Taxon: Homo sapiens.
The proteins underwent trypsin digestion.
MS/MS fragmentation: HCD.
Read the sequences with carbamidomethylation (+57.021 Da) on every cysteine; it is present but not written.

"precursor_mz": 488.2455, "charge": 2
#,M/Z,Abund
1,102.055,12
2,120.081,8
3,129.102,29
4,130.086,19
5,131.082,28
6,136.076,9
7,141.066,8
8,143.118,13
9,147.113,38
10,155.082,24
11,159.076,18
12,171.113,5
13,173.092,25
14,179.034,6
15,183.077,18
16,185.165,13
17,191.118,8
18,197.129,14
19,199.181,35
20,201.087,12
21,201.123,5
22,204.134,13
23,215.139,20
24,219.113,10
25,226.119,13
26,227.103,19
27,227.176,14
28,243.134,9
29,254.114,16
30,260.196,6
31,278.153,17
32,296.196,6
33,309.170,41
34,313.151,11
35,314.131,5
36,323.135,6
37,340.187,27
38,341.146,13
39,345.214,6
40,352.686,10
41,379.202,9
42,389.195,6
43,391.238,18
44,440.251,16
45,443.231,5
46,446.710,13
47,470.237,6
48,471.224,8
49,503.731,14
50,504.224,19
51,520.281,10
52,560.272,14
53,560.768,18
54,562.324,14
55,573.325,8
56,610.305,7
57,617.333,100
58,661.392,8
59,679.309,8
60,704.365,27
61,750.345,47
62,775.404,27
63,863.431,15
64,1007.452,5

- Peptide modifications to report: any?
  No modifications to list.

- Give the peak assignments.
  m/z 147.113: y1
m/z 278.153: y2
m/z 391.238: y3
m/z 520.281: y4
m/z 617.333: y5
m/z 309.170: y5(2+)
m/z 704.365: y6
m/z 352.686: y6(2+)
m/z 775.404: y7
m/z 201.087: b2
m/z 129.102: y1-H2O
m/z 130.086: y1-NH3
m/z 379.202: y7-H2O(2+)
m/z 183.077: b2-H2O
m/z 254.114: b3-H2O
m/z 341.146: b4-H2O
m/z 102.055: a1
m/z 173.092: a2
m/z 340.187: int PEL
m/z 471.224: int PELM

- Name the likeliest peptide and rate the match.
  EAASPELMK (confident, 99%)